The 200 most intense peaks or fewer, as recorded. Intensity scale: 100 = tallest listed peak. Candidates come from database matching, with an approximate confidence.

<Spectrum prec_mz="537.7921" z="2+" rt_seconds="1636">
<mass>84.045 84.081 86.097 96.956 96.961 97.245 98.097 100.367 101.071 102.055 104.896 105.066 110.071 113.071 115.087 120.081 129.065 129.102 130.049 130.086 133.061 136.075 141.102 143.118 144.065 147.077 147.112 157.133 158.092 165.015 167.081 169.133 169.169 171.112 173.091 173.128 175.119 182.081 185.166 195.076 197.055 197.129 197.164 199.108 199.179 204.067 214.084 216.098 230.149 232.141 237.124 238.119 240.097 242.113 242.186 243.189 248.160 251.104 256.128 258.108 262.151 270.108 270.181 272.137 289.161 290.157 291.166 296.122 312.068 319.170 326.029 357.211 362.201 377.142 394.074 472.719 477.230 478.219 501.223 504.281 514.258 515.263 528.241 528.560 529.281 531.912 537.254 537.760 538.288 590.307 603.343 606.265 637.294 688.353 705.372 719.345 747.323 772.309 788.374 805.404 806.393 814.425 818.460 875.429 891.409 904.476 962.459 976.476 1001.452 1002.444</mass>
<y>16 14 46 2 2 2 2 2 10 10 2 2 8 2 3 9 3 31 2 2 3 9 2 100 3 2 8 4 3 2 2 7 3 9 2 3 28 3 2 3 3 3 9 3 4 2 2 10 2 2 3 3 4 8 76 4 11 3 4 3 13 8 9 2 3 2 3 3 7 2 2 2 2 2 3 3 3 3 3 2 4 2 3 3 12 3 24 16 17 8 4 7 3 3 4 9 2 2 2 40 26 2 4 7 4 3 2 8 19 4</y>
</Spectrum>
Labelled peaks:
- 147.11: y1 +K
- 248.16: y2 +T
- 362.20: y3 +N
- 477.23: y4 +D
- 590.31: y5 +I
- 805.40: y7 +SQ
- 904.48: y8 +V
- 171.11: b1 +(+57.02)-L
- 270.18: b2 +V
- 357.21: b3 +S
- 129.10: y1-H2O
- 130.09: y1-NH3
- 230.15: y2-H2O
- 788.37: y7-NH3
- 143.12: a1
- 242.19: a2
- 529.28: precursor-NH3^2
- 216.10: int. SQ
- 84.05: imm. Q-NH3
- 84.08: imm. K-NH3
- 86.10: imm. L/I
- 101.07: imm. Q
- 243.19: a2 isotope
Top hit: (+57.02)-LVSQIDNTK
Confidence: 85%
Also possible: other, 15%
Molecular formula: C45H79N13O17
Precursor error: -1.9 ppm
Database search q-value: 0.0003
Measured neutral mass: 1073.570 Da

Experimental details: Sample species: Homo sapiens. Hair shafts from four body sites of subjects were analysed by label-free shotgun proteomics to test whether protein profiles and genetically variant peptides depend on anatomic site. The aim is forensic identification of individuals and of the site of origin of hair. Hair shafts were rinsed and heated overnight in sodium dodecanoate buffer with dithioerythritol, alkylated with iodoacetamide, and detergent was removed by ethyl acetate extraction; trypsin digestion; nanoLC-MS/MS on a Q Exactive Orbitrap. Protein digestion was performed with trypsin. Instrument: Q Exactive (fragmentation by HCD).